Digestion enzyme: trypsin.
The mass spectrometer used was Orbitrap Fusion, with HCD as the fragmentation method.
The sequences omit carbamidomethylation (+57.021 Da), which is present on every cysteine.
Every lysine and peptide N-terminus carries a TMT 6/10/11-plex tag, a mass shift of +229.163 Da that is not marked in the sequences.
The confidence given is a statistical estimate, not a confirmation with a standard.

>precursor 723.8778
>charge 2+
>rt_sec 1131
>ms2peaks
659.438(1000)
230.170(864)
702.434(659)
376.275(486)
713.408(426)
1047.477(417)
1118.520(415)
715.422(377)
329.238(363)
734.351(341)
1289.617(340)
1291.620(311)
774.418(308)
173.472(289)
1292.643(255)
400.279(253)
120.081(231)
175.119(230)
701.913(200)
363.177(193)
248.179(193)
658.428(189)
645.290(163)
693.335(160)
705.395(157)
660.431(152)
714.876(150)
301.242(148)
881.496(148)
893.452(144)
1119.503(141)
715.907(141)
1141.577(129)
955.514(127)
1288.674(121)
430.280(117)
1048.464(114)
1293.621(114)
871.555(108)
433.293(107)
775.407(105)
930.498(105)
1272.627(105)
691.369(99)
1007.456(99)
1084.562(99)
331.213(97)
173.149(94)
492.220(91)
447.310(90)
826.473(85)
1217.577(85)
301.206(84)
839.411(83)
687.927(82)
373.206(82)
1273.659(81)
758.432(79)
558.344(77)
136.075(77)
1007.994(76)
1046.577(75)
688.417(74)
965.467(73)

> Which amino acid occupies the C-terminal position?
That is arginine (R).

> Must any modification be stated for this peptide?
No, none.

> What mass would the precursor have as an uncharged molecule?
It comes to 1445.741 Da, via (m/z − 1.00728) × 2.

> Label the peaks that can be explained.
y1 +R 175.119
y3 +GM 363.177
y4 +E 492.220
y6 +IE 734.351
y9 +PTD 1047.477
y10 +A 1118.520
b1 +V 329.238
b2 +A 400.279
b5 +PTD 713.408
b6 +I 826.473
b7 +E 955.514
b8 +E 1084.562
b9 +G 1141.577
b10 +M 1272.627
a1 301.242
parent-H2O 2+ 714.876
whole tag 230.170

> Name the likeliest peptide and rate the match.
VAPTDIEEGMR, 0.99

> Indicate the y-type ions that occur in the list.
y1, y3, y4, y6, y9 and y10.

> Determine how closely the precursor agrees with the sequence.
With a calculated m/z of 723.8766, the error comes to +1.6 ppm.